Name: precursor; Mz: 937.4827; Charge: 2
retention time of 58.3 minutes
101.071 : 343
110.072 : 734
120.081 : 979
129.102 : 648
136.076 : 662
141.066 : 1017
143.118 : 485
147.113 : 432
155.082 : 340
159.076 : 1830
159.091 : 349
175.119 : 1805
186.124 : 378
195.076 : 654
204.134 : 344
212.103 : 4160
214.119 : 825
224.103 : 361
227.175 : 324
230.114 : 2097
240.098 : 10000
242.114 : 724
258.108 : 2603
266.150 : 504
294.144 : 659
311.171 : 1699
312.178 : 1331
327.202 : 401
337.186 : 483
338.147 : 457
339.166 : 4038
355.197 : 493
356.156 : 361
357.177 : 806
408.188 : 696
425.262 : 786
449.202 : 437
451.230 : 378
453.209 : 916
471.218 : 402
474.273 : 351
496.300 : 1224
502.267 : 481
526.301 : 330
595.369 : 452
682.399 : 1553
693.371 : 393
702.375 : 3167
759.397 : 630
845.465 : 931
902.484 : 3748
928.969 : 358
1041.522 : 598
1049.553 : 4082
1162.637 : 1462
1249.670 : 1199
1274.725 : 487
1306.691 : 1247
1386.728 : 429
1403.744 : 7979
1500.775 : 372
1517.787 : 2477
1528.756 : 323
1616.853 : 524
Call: E[Carbamidomethyl]AVNPGSLFGYSVALHR (confidence 50%); else [Carbamidomethyl]-EAVNPGSLFGYSVALHR (confidence 10%); else something unlisted (confidence 40%)
Peak assignments for the leading candidate: 110.072 imm. H, 120.081 imm. F, 136.076 imm. Y, 155.082 int PG, 159.076 a1, 175.119 y1, 186.124 int VN-CO, 212.103 int NP, 214.119 int VN, 224.103 int PGS-H2O, 230.114 a2, 240.098 b2-H2O, 242.114 int PGS, 258.108 b2, 311.171 int VNP, 312.178 y2, 339.166 b3-H2O, 355.197 int PGSL, 356.156 int NPGS, 357.177 b3, 425.262 y3, 453.209 b4-H2O, 471.218 b4, 496.300 y4, 502.267 int PGSLF, 595.369 y5, 682.399 y6, 693.371 y13-H2O²⁺, 702.375 y13²⁺, 759.397 y14²⁺, 845.465 y7, 902.484 y8, 928.969 precursor-NH3²⁺, 1049.553 y9, 1162.637 y10, 1249.670 y11, 1306.691 y12, 1386.728 y13-NH3, 1403.744 y13, 1517.787 y14, 1616.853 y15

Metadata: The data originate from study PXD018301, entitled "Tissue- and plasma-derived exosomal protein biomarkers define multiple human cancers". Species listed for the study: Homo sapiens and Mus musculus. The sample: strain: 4T1 (breast cancer cell line); material: exosomes from cell culture supernatant; extract: sequential ultracentrifugation, tryptic digest. Peptides were generated by digestion with trypsin. Ions fragmented via HCD.